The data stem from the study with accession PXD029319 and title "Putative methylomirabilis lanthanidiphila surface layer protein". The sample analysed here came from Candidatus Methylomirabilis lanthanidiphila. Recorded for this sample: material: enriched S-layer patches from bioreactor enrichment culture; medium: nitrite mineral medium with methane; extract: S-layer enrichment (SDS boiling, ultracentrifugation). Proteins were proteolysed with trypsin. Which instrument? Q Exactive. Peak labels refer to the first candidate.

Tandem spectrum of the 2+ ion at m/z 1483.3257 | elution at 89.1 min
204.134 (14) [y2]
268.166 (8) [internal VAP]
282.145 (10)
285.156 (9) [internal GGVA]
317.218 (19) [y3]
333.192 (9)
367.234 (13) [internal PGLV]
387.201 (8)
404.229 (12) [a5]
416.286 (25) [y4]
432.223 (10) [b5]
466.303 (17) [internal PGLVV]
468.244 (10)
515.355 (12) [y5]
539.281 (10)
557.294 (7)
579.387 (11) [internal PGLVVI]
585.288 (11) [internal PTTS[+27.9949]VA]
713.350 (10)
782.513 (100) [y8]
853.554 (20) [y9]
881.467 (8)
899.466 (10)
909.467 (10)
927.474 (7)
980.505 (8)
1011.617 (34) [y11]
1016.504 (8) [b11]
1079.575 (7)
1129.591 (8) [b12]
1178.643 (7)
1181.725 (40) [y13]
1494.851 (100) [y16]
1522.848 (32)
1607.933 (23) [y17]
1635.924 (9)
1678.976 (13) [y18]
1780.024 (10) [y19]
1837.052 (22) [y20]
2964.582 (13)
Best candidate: FGGVAPTTS[+27.9949]VALGTALPTDGIGTAPGLVVIGK - 25%; else FGGVAPT[+27.9949]TSVALGTALPTDGIGTAPGLVVIGK - 5%; else FGGVAPTT[+27.9949]SVALGTALPTDGIGTAPGLVVIGK - 5%